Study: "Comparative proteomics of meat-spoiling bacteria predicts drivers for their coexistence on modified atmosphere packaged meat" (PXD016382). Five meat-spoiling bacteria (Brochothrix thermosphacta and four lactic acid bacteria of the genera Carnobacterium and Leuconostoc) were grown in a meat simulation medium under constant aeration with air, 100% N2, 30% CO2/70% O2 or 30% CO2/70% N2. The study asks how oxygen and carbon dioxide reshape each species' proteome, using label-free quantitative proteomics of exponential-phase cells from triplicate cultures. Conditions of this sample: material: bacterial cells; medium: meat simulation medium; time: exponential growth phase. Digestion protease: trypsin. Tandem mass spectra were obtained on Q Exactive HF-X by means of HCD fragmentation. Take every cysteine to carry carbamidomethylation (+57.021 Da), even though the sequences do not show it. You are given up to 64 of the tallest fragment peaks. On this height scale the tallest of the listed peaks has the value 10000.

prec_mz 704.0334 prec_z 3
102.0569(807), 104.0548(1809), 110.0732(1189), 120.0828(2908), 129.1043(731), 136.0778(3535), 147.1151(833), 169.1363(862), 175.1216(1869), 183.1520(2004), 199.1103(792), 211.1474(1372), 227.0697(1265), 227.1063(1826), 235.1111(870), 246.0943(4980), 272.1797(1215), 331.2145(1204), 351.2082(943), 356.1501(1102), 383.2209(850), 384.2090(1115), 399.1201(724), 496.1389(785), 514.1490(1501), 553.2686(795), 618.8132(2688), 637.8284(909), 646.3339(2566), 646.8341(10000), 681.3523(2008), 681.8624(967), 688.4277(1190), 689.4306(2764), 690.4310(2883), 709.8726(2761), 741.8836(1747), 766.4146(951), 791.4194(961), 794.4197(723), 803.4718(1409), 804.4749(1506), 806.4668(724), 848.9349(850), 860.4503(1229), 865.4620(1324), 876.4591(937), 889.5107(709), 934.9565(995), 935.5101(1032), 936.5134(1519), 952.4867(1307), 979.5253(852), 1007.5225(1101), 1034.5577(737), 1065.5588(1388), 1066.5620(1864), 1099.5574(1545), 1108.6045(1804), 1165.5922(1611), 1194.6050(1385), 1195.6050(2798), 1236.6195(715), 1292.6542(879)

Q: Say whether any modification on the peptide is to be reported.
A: No modification to report.

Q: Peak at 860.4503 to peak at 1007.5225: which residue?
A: They sit 147.0722 apart, and that matches phenylalanine (F) (residue mass 147.0684).

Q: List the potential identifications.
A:
* MNIGYLGPVGTFSYQVAHR | 0.99

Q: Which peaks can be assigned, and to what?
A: 104.0548 M immonium | 110.0732 H immonium | 120.0828 F immonium | 136.0778 Y immonium | 175.1216 y1 | 246.0943 b2 | 383.2209 y3 | 709.8726 y13++ | 766.4146 y14++ | 860.4503 y7 | 876.4591 y16++ | 1007.5225 y8 | 1165.5922 y10
Likely co-fragmented peptide: EDGDDVFVHFSAIQSDGFK [z=3] - 147.1151 y1 | 351.2082 y3 | 553.2686 y5 | 794.4197 y7 | 952.4867 y9 | 1099.5574 y10 | 1236.6195 y11